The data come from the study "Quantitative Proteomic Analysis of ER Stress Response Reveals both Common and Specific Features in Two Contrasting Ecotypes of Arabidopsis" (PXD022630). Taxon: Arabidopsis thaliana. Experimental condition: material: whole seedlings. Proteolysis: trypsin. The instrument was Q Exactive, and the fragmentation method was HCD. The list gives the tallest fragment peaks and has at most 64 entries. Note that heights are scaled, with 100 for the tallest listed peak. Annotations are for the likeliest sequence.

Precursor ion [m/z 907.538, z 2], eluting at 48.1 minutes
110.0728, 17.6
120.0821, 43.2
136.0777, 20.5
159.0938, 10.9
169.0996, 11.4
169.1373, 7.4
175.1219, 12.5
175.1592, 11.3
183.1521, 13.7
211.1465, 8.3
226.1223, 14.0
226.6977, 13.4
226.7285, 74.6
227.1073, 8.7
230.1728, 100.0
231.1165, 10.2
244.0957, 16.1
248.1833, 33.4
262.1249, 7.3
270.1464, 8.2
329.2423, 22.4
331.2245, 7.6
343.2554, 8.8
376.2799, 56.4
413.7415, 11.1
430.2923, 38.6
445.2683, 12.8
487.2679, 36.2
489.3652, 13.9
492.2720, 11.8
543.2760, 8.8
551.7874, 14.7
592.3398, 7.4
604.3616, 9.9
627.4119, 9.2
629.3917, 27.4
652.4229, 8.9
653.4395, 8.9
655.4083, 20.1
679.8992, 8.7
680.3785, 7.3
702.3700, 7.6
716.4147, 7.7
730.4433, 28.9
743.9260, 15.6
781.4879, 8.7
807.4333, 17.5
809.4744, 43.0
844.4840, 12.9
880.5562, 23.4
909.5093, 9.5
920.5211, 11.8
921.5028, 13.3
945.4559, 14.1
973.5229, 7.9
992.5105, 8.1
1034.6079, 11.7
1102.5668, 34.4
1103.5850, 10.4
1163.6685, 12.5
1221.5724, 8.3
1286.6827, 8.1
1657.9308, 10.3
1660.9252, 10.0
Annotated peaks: {"y1": 376.2799, "y2": 489.3652, "y3": 652.4229, "y4": 781.4879, "b1": 331.2245, "b2": 445.2683, "b3": 592.3398, "b5": 807.4333, "b6": 920.5211, "F immonium": 120.0821, "Y immonium": 136.0777, "cleaved tag": 230.1728}
Putative peptide: [+229.1629]-TNFSQILEYIK[+229.1629], probability 99%
Monoisotopic mass: 1813.0391 Da
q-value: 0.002
Neutral mass: 1813.061 Da